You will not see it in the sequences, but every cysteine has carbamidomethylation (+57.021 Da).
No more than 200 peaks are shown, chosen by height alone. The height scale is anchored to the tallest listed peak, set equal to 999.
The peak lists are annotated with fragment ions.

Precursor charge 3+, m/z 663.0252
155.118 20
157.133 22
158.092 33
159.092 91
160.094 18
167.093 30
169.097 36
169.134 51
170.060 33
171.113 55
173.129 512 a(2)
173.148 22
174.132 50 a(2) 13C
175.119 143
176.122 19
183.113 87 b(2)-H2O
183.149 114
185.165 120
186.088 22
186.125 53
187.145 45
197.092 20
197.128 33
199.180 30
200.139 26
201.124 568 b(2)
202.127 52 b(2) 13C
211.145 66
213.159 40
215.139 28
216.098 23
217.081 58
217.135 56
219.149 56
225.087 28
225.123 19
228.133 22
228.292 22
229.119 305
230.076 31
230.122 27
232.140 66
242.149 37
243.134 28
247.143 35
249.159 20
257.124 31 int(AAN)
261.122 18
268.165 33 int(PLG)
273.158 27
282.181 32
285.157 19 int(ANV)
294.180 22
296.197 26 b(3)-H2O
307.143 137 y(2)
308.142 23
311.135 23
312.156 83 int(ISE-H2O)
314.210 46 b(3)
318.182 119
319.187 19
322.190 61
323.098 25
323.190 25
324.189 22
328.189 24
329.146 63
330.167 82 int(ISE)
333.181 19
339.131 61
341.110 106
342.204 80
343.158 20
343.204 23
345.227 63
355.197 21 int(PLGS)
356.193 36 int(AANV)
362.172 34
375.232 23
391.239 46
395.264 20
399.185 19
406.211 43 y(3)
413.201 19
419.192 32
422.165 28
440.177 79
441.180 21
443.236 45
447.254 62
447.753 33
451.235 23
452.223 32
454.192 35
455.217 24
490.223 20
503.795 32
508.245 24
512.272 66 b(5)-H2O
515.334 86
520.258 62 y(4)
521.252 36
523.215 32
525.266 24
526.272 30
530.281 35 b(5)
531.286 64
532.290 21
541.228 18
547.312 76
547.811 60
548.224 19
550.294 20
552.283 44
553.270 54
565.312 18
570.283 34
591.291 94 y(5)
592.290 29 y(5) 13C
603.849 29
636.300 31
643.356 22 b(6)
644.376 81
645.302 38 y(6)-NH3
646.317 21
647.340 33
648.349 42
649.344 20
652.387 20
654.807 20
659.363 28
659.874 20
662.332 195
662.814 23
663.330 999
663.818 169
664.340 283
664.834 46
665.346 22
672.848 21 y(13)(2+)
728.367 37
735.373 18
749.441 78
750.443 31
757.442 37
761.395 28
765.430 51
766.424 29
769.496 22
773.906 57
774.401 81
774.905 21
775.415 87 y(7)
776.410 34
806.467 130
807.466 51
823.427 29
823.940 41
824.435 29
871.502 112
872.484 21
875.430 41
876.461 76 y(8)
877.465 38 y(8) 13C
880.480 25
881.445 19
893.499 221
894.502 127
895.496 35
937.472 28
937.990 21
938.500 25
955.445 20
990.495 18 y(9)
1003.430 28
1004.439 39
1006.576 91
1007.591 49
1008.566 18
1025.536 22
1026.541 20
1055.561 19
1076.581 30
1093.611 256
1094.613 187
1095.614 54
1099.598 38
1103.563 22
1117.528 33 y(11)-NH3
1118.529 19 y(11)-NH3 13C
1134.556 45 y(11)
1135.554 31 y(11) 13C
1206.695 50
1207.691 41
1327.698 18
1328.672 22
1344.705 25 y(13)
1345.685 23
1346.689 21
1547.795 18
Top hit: TVISELPLGSNTLAANVCK
Confidence: 0.99
Alternatives: none
PTMs: only the fixed ones
Calculated monoisotopic mass: 1986.0456 Da
Error: +4.1 ppm
Cleavages seen: 12 of 18
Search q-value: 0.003
Organism: Bombyx mori
Neutral mass: 1986.054 Da
Residues whose order the peaks leave open: T1-V2, S4-E5, P7-L8, G9-S10, L13-A14, C18-K19

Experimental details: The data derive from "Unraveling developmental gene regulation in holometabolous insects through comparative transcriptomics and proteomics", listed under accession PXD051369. The material is from Bombyx mori. Protein digestion was performed with trypsin. Instrument: Orbitrap Exploris 480, HCD.